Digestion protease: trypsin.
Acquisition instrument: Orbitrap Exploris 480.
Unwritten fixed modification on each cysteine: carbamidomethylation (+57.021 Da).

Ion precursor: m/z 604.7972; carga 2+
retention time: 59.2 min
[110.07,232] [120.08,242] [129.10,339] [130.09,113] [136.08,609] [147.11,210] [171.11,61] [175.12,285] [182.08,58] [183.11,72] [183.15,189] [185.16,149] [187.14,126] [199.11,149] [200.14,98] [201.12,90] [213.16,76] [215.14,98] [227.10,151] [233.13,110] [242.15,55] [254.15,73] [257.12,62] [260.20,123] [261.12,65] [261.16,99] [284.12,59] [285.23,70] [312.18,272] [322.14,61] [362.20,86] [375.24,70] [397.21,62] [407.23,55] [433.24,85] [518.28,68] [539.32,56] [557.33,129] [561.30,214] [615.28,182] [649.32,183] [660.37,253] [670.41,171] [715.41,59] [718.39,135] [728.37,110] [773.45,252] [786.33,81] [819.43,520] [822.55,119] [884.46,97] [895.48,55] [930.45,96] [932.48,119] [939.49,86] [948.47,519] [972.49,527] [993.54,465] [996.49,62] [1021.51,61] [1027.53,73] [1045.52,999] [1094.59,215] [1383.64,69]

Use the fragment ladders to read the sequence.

Precursor record: m/z 604.7972 | charge 2+ | neutral mass 1207.580 Da.

We read the y series from the C-terminus, starting from water plus a proton (19.018):
y1 147.11: +128.09 = K
y2 260.20: +113.09 = L/I
y4 518.28: +258.08 = tentatively E + E
y5 649.32: +131.04 = M
y7 819.43: +170.11 = a mass that would fit A + V, or G + L/I
y8 948.47: +129.04 = E
y9 1045.52: +97.05 = P
From the final y ion to the whole peptide (MH+): 163.07 = Y

Putting the steps together: YPE{170.11}M{258.08}LK. This is not a full sequence. L stands for leucine or isoleucine, which have the same mass.

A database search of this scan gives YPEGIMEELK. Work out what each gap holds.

Gap 170.11 -> GI (170.106)
Gap 258.08 -> EE (258.085)
Whole peptide: calculated 1207.579 Da, measured 1207.580.

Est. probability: 99%
Peaks accounted for: y9 at 1045.52; Y immonium at 136.08; y7 at 819.43; y8 at 948.47; y1-18 at 129.10; y1 at 147.11; y5 at 649.32; y2 at 260.20; y1-17 at 130.09; a2 at 233.13; y8-18 at 930.45; y4 at 518.28; b2 at 261.12; int(PEGI) at 397.21; int(PEG) at 284.12